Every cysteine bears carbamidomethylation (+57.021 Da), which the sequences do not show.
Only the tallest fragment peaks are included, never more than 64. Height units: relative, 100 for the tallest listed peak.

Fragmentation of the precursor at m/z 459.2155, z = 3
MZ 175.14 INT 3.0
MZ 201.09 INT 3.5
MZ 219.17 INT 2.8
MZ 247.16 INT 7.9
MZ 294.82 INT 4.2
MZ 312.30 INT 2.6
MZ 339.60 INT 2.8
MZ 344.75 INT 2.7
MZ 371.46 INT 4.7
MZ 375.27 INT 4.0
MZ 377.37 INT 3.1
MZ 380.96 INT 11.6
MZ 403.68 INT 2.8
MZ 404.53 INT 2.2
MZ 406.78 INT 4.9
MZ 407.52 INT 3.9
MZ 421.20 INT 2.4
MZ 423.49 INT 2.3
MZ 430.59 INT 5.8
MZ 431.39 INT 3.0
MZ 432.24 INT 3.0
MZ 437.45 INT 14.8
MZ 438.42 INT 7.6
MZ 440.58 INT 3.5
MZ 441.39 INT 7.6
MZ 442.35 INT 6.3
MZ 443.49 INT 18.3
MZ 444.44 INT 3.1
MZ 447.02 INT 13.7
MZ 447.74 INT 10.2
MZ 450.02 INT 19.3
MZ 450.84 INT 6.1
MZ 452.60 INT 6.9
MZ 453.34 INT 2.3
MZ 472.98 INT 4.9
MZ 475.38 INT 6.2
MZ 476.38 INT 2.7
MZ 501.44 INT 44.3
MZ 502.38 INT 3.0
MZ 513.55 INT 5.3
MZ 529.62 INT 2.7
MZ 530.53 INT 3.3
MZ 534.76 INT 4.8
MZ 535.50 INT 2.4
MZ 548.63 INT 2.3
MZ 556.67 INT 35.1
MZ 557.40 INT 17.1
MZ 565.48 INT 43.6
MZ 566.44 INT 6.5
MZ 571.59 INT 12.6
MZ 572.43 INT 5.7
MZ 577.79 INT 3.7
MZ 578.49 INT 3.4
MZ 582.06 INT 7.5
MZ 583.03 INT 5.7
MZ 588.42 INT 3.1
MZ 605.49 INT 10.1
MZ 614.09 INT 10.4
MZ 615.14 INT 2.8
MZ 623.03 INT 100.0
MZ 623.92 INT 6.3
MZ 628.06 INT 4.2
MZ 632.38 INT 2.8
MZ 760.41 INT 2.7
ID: MDQGALGDLYHR (confidence 90%)
Modified residues: none; Calculated monoisotopic mass: 1374.6350 Da; Mass error: -7.5 ppm; Intensity explained: 44%
Annotated peaks:
175.14,y1
247.16,b2
312.30,y2
375.27,b3
380.96,y6^2+
437.45,y7^2+
501.44,y9^2+
565.48,y10^2+
588.42,y4
614.09,y11-18^2+
623.03,y11^2+
760.41,y6

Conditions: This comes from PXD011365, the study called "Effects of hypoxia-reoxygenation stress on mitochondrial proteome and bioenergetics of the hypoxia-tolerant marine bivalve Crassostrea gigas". Species sampled: Magallana gigas. The sample: material: gill mitochondria; extract: phosphoprotein-enriched mitochondrial proteins. The proteins underwent trypsin digestion. Ions fragmented via CID. Fragment masses are of low resolution, good to about 0.5 m/z.